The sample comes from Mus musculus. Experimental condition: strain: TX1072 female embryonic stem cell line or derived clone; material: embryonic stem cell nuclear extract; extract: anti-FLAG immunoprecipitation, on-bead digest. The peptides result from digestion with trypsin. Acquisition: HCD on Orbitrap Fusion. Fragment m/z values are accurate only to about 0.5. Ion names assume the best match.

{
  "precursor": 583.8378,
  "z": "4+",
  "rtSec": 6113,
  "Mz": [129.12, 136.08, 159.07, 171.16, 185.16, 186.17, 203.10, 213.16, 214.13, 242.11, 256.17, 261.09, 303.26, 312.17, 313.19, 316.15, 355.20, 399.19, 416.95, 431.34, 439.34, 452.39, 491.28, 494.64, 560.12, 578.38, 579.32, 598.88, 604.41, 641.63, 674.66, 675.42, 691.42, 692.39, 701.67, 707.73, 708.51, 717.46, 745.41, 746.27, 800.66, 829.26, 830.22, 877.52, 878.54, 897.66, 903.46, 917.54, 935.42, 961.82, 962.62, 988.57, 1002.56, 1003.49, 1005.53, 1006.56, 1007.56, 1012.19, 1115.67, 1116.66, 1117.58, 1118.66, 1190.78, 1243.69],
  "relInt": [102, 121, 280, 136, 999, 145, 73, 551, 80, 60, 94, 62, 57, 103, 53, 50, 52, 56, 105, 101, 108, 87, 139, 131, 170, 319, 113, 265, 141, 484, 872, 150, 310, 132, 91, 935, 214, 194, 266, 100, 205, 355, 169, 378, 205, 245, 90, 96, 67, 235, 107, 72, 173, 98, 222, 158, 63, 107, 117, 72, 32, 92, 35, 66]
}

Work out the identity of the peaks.
185.16 -> a(2), 707.73 -> y(19)^3, 674.66 -> y(18)^3, 213.16 -> b(2), 641.63 -> y(17)^3, 877.52 -> y(6), 829.26 -> y(14)^2, 578.38 -> y(4), 691.42 -> y(5), 159.07 -> W immonium, 745.41 -> y(20)^3, 598.88 -> b(13)-H2O^2 or y(15)^3, 897.66 -> y(15)^2, 961.82 -> y(17)^2, 1005.53 -> y(7), 878.54 -> y(6)+i, 800.66 -> y(13)^2, 560.12 -> y(8)^2, 1006.56 -> y(7)+i, 692.39 -> y(5)+i, 579.32 -> y(4)+i, 439.34 -> y(6)^2, 312.17 -> b(3), 129.12 -> y(1)-H2O, 431.34 -> y(3), 1118.66 -> y(8), 988.57 -> y(7)-NH3, 1243.69 -> y(10)-NH3, 303.26 -> y(2)

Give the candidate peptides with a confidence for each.
VLVVGAHGPLEAALQWLFQRK
Posterior probability: 0.99
Other contenders: none close

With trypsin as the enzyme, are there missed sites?
1 left uncut: after R20.